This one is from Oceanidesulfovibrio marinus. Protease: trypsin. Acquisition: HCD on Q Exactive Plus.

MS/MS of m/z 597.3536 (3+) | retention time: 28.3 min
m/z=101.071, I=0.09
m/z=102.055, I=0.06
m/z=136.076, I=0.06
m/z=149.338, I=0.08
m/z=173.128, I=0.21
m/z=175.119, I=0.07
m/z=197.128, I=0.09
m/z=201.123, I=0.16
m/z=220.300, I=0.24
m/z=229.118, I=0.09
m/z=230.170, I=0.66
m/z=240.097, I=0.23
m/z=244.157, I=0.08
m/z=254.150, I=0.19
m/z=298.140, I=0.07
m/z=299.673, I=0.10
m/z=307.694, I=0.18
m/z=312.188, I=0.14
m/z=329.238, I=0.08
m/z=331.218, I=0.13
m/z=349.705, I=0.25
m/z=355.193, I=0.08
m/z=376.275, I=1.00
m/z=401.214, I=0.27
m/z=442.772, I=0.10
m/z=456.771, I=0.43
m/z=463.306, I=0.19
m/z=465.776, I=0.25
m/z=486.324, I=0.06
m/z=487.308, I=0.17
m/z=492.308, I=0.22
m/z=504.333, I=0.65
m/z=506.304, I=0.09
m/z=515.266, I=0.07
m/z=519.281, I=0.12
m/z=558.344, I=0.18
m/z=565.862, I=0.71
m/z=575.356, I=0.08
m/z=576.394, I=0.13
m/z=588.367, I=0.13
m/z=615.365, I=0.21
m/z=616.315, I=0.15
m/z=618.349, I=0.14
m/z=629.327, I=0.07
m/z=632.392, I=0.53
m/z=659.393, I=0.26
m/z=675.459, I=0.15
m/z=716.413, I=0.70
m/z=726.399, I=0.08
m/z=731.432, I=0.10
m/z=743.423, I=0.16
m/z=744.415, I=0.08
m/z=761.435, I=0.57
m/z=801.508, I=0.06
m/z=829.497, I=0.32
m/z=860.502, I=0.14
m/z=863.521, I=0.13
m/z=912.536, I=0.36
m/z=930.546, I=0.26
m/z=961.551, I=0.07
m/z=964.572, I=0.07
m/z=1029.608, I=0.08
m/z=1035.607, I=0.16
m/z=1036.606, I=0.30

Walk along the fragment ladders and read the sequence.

The precursor ion at m/z 597.3536 carries charge 3+, so its neutral mass is 1789.039 Da.

Start at 19.018 (water plus a proton) and follow the y series from the C-terminus:
y1 376.275: +357.257 = K(+229.16)
y2 504.333: +128.058 = Q
y3 632.392: +128.059 = Q
y4 761.435: +129.043 = E
y5 860.502: +99.067 = V
y6 961.551: +101.049 = T
Subtracting the last y ion from MH+: 828.50 = an unassigned stretch

b ladder as read from the N-terminus, with a proton (1.007) as the base:
b1 329.238: +328.231 = V with the terminal +229.16
b ion 558.344: +229.106 = maybe Q + T; order not shown
b ion 659.393: +101.049 = T
b ion 716.413: +57.020 = G
b ion 829.497: +113.084 = L/I
b ion 930.546: +101.049 = T
b ion 1029.608: +99.062 = V

What the steps support is (tmt)-V{229.106}TGLTVEQQK(tmt); they leave the rest open. L is written for L/I.

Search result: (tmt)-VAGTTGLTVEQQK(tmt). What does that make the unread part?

The gap of 229.106 is AGT, calculated 229.106.
Its calculated mass is 1789.035 Da, and the precursor gives 1789.039.

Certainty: 0.99
Fragment assignments: 101.07 = Imm-Q | 102.06 = Imm-E | 173.13 = internal TV-CO | 201.12 = internal TV | 229.12 = internal VE | 230.17 = cleaved tag | 244.16 = y2-NH3++ | 329.24 = b1 | 376.28 = y1 | 486.32 = y2-H2O | 487.31 = y2-NH3 | 504.33 = y2 | 558.34 = b4 | 615.37 = y3-NH3 | 632.39 = y3 | 659.39 = b5 | 716.41 = b6 | 743.42 = y4-H2O | 744.42 = y4-NH3 | 761.44 = y4 | 829.50 = b7 | 860.50 = y5 | 912.54 = b8-H2O | 930.55 = b8 | 961.55 = y6 | 1029.61 = b9